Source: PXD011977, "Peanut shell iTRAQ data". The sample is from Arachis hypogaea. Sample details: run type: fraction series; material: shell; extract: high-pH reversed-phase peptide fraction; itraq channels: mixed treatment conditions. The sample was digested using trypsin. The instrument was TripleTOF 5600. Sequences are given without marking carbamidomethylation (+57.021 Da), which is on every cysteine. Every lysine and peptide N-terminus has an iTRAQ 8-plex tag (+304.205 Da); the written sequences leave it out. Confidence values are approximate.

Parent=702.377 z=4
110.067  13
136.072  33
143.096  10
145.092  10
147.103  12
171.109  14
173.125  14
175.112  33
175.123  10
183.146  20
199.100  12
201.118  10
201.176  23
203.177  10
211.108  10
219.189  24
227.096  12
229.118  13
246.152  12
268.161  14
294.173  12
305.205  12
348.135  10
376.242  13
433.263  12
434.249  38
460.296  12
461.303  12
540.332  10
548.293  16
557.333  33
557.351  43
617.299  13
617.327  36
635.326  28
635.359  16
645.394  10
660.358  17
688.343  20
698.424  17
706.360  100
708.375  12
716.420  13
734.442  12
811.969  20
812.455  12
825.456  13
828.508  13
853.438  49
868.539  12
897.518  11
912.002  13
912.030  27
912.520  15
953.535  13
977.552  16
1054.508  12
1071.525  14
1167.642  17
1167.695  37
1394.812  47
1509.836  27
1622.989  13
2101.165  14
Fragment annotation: 246.152 y2; 460.296 y4; 557.333 y5; 828.508 y8; 1167.695 y11; 1394.812 y13; 1509.836 y14; 811.969 y15^2; 912.030 y17^2; 977.552 y18^2; 2101.165 y19; 434.249 b1; 548.293 b2; 635.326 b3; 706.360 b4; 853.438 b5; 1071.525 b7; 617.327 b3-18; 229.118 LD internal
Best hit: ENSAFMSILDARPIESALPTLAR
Certainty: 99%
Mods: only the fixed ones
Chemical formula: C116[13C]7H204N33[15N]O38S
Calculated monoisotopic mass: 2805.5002 Da
Matched intensity: 45%
Cleavages seen: 15 of 22
Order not fixed by the main ion series: A11-R12, P13-E15, S16-L18, T20-L21, A22-R23